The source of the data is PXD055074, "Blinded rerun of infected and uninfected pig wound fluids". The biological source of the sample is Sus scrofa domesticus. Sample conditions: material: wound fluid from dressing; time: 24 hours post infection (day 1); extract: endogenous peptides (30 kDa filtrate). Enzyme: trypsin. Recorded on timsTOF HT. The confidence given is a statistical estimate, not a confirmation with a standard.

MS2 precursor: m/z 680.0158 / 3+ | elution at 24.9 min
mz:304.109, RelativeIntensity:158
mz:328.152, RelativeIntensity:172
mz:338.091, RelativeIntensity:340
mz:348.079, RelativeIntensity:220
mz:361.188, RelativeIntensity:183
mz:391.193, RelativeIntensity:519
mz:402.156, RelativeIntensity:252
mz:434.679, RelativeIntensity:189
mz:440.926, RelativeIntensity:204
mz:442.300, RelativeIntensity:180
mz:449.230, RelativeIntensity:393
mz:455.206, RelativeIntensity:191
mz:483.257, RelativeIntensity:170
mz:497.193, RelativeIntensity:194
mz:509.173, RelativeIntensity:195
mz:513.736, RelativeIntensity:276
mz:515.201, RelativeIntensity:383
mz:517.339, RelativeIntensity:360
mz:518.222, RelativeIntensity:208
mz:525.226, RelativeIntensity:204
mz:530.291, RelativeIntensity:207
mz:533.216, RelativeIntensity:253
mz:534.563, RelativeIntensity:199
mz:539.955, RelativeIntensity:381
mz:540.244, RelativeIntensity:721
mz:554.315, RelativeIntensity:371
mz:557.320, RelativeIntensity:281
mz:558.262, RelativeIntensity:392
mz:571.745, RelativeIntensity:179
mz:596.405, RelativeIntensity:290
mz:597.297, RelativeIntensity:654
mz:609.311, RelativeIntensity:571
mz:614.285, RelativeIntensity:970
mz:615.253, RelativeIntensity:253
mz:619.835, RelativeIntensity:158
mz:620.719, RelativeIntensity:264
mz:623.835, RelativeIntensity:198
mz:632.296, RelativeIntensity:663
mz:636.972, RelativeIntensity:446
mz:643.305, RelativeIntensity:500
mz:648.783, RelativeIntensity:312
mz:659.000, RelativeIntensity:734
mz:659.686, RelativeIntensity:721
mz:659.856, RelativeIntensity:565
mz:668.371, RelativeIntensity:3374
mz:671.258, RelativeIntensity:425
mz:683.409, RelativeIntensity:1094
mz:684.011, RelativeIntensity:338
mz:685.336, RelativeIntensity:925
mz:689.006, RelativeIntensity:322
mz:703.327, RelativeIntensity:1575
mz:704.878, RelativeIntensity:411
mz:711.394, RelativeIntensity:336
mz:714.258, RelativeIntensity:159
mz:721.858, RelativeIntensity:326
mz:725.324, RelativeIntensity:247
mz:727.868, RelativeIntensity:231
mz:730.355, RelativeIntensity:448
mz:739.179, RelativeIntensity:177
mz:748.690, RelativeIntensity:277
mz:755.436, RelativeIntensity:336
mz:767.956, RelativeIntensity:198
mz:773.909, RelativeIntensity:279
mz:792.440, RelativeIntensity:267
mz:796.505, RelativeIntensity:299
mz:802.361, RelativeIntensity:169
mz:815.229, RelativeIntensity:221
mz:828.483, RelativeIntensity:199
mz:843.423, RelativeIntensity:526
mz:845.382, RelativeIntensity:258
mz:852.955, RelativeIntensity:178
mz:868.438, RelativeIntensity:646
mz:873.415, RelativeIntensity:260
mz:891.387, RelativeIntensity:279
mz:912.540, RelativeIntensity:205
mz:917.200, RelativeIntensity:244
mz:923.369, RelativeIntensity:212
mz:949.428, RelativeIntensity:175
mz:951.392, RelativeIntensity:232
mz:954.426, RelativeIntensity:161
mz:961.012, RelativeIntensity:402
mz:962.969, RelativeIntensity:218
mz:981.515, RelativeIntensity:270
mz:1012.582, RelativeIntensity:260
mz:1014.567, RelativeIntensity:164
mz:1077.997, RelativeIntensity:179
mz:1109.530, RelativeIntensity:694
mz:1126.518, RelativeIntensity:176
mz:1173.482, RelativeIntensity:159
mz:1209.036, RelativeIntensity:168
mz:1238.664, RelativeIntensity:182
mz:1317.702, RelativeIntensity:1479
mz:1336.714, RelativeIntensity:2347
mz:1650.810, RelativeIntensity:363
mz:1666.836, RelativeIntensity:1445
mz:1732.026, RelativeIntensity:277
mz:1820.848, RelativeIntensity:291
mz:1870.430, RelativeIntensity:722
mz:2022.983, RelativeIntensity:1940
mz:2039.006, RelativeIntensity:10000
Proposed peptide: SAASSEVAPPETDISKLPPAA (0.90)
Formula: C88H144N22O33
Error: -0.5 ppm
Cleavages seen: 7 of 20
Stretches of unproven order: S1-E6, P10-E11, T12-D13, S15-A21
Fragment ions: y13(2+) (668.37), b8 (703.33), y13-18 (1317.70), b17-17 (1666.84), y7 (683.41), b7-18 (614.29), b12-18 (1109.53), b7 (632.30), y13-17(2+) (659.86), b6-18 (515.20), y8 (796.51), y10 (1012.58), b6 (533.22), y12 (1238.66), ISKL internal (442.30), y17-17(2+) (852.96), PET internal (328.15), y12(2+) (619.84)